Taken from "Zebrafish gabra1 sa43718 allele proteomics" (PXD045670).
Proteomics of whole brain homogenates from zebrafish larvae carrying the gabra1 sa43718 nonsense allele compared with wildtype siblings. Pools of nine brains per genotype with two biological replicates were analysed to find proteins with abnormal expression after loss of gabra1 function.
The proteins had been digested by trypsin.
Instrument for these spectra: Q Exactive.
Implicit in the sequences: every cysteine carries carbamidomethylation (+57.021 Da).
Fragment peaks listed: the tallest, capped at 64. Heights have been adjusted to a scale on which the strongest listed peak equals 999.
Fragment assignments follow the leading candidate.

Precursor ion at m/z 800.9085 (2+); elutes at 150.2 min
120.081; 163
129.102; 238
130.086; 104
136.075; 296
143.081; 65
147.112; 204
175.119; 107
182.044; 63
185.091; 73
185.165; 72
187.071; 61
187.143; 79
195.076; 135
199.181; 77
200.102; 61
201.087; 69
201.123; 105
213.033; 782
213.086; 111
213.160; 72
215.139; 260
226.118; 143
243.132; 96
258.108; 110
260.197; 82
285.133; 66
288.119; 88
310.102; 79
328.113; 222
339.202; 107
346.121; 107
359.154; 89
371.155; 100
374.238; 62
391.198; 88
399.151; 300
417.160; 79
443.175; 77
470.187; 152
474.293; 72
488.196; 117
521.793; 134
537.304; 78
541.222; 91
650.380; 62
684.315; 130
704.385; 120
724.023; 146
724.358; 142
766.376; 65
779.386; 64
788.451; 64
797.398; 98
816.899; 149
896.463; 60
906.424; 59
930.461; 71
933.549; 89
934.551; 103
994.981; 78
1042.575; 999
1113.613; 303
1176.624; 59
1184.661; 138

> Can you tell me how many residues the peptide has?
Its length is 15 residues.

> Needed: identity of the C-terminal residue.
The residue is lysine (K).

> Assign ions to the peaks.
147.112 y1 +K
474.293 y4 +DLV
704.385 y6 +TE
1042.575 y9 +PQL
521.793 y9 2+
1113.613 y10 +A
1184.661 y11 +A
346.121 b3 +ETD
417.160 b4 +A
488.196 b5 +A
129.102 y1-H2O
130.086 y1-NH3
213.086 b2-H2O
328.113 b3-H2O
399.151 b4-H2O
470.187 b5-H2O
541.222 b6-H2O
258.108 internal-DAA
288.119 internal-TDA
339.202 internal-PQL
359.154 internal-TDAA
684.315 internal-PQLTED

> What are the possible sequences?
1) ETDAAAPQLTEDLVK 0.99

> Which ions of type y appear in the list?
y1, y4, y6, y9, y10 and y11.

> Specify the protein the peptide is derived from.
Regulation of nuclear pre-mRNA domain-containing protein 1B isoform X1 (rprd1b, A0A8M2B9C1), residues 177 to 191.

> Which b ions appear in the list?
b3, b4 and b5.

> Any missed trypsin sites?
The peptide contains none.